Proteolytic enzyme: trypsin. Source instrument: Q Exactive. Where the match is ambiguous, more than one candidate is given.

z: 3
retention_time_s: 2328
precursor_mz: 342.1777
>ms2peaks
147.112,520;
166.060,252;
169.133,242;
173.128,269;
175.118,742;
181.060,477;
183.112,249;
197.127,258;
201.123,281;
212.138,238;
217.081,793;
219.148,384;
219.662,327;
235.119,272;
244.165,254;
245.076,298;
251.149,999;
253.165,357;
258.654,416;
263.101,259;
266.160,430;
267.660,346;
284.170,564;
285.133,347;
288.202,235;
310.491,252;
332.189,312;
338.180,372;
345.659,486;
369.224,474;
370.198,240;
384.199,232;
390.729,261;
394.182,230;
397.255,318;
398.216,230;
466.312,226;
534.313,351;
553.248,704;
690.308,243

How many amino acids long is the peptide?
It has 8 residues.

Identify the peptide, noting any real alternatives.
{"DEVFHIHK": 0.99}

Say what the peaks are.
217.081: a2 | 284.170: y2 | 147.112: y1 | 266.160: y2-H2O | 534.313: y4 | 267.660: y4^2 | 397.255: y3 | 245.076: b2 | 390.729: y6^2 | 384.199: int(VFH) | 398.216: int(FHI)

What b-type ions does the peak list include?
b2.

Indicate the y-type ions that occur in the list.
y1, y2, y3, y4 and y6.

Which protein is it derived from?
Nck-associated protein 1 (NCKAP1, Q9Y2A7), residues 298 to 305.

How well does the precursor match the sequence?
Calculated m/z 342.1785 implies an error of -2.4 ppm.